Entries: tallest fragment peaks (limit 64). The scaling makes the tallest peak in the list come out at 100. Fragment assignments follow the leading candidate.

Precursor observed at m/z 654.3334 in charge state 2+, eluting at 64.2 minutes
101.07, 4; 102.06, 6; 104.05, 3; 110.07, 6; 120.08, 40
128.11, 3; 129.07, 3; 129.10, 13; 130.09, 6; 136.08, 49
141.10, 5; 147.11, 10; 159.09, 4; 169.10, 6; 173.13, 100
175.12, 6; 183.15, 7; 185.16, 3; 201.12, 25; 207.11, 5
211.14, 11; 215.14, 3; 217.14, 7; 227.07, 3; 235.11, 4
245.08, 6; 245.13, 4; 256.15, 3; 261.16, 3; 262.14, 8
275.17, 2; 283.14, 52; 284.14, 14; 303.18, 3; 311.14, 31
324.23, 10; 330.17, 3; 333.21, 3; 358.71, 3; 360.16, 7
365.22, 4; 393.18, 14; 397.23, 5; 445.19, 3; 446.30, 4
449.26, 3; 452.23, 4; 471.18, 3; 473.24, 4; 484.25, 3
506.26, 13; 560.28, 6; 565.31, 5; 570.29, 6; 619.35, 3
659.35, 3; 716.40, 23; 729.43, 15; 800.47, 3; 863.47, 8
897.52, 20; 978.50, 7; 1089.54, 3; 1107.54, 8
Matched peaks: a2 173.13; immonium F 120.08; b2 201.12; y6 716.40; y3 393.18; y4 506.26; y1-H2O 129.10; internal-PL 211.14; internal-PLL 324.23; y1 147.11; y2 262.14; y7 863.47; y9 1107.54; y8 978.50; internal-DFP 360.16; internal-PL-CO 183.15; immonium E 102.06; y1-NH3 130.09; internal-ED 245.08; internal-PLLMD 570.29; internal-FP 245.13; internal-DFPL 473.24; immonium M 104.05; y9-H2O 1089.54; y5 619.35; b4 445.19; y6 2+ 358.71; internal-ED-H2O 227.07; b3 330.17
Proposed peptide: SLEDFPLLMDK [near certain, 99%]
PTMs: none
Molecular formula: C59H94N12O19S
Precursor mass error: +3.3 ppm
Matched intensity: 55%
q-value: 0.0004
Observed mass: 1306.652 Da

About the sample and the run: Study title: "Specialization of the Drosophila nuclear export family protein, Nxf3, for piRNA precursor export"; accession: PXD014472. This one is from Drosophila melanogaster. Conditions of this sample: strain: w1118; material: ovary; genotype: wild type (control); time: 3-5 days old; treatment: Nxf3 immunoprecipitation; extract: anti-Nxf3 immunoprecipitate, on-bead trypsin digest. The protease used was trypsin. These are HCD spectra acquired on Q Exactive HF.